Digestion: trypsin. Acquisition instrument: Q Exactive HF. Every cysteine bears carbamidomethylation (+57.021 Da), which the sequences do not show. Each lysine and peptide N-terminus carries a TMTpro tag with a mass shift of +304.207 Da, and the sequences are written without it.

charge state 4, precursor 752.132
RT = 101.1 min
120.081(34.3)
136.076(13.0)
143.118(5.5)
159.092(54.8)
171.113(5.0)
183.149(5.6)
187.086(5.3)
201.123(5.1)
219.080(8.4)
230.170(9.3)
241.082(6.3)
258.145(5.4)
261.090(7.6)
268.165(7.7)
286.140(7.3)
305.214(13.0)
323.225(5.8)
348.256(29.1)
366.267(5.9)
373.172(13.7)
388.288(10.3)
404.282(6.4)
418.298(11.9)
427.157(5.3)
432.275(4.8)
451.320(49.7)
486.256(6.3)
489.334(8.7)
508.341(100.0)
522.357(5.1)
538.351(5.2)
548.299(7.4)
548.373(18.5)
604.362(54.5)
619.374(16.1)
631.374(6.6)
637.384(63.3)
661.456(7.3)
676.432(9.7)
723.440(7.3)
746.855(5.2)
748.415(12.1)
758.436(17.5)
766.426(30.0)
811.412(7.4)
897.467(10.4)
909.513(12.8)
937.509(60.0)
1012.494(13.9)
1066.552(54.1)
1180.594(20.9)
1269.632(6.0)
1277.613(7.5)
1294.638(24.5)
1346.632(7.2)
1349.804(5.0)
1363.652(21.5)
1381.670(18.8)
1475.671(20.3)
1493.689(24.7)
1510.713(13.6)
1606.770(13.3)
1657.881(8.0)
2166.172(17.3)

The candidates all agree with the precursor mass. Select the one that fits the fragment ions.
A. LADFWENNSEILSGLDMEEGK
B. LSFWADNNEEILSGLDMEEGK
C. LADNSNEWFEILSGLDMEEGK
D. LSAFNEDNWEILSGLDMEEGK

Choice A (LADFWENNSEILSGLDMEEGK). Matched b and y ions by option: 16 for A, 12 for B, 13 for C and 12 for D.

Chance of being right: 99%
Peak annotations: 120.081 [imm. F]; 143.118 [int GL-CO]; 159.092 [imm. W]; 171.113 [int GL]; 201.123 [int LS]; 258.145 [int LSG]; 261.090 [int ME]; 286.140 [int GLD]; 305.214 [cleaved tag]; 373.172 [int SGLD]; 418.298 [b1]; 451.320 [y1]; 489.334 [b2]; 508.341 [y2]; 604.362 [b3]; 619.374 [y3-H2O]; 637.384 [y3]; 748.415 [y4-H2O]; 766.426 [y4]; 897.467 [y5]; 909.513 [a5]; 937.509 [b5]; 1012.494 [y6]; 1066.552 [b6]; 1180.594 [b7]; 1269.632 [y9]; 1277.613 [b8-NH3]; 1294.638 [b8]; 1363.652 [b9-H2O]; 1381.670 [b9]; 1493.689 [b10-NH3]; 1510.713 [b10]; 1606.770 [b11-NH3]